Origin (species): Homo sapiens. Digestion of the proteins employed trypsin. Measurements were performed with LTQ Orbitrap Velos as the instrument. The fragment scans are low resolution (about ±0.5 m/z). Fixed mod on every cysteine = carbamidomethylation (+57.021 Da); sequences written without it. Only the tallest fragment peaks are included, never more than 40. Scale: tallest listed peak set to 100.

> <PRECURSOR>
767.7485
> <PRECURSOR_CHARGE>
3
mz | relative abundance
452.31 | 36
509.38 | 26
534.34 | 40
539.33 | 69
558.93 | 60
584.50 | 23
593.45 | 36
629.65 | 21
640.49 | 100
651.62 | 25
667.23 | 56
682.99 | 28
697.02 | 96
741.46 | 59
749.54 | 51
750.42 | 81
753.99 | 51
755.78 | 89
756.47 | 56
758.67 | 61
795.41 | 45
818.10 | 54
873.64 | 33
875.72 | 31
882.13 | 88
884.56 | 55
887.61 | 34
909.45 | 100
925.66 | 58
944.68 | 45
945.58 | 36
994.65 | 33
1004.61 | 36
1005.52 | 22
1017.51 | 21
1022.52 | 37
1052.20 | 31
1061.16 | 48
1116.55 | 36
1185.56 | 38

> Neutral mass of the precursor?
The calculation (m/z − 1.00728) × 3 returns 2300.224 Da.

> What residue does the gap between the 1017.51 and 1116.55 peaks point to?
The interval measures 99.04 and matches valine (V), residue mass 99.07.

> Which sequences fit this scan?
IGHLLPEEQVYLNQQSGTIR[+6.0201]
Match probability: 0.99
Other candidates: nothing close

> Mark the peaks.
- 452.31: y4
- 509.38: b9++
- 534.34: b5
- 539.33: y5
- 558.93: b10++
- 584.50: y10-H2O++
- 593.45: y10++
- 640.49: b11++
- 667.23: y6
- 697.02: b12++
- 753.99: b13++
- 795.41: y7
- 818.10: b14++
- 882.13: b15++
- 884.56: y15++
- 909.45: y8
- 925.66: b16++
- 1004.61: b18++
- 1017.51: b9
- 1022.52: y9
- 1061.16: b19++
- 1116.55: b10
- 1185.56: y10